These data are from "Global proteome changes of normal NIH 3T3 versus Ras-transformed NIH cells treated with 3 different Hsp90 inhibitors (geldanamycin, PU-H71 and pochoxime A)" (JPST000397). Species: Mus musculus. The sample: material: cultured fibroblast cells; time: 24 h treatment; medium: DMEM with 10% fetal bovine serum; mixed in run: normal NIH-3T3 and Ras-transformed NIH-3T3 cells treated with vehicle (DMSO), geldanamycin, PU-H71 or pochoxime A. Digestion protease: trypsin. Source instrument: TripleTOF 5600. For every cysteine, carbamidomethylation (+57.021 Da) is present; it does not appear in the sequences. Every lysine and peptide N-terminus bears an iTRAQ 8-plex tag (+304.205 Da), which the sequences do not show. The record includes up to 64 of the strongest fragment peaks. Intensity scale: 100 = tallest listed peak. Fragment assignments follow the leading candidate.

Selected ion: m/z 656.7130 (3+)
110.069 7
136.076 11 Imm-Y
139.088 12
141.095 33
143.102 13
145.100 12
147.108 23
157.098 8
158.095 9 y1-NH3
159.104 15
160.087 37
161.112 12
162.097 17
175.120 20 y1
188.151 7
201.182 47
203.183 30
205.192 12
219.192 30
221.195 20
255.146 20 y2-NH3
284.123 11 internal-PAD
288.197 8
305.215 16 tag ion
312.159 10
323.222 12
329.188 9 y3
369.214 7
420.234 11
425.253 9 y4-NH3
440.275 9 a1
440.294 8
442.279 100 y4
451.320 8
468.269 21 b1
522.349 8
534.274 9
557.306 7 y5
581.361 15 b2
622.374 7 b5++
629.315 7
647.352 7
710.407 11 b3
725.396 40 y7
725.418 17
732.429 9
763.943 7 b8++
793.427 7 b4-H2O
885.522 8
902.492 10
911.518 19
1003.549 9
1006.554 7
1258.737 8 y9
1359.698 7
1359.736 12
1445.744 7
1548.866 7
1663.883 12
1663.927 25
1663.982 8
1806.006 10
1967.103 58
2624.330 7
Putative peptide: YLETKPADLGPR
Match confidence: high
Modified residues: only the fixed ones | Formula: C75[13C]14H146N22[15N]2O25 | Theoretical neutral mass: 1967.1301 Da | Precursor error: -6.6 ppm | Share of listed intensity explained: 34% | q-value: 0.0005 | From protein: tRNA-dihydrouridine(47) synthase [NAD(P)(+)]-like (Dus3l, Q91XI1) | Position in protein: 139-150 | Taxon: Mus musculus | Neutral mass: 1967.117 Da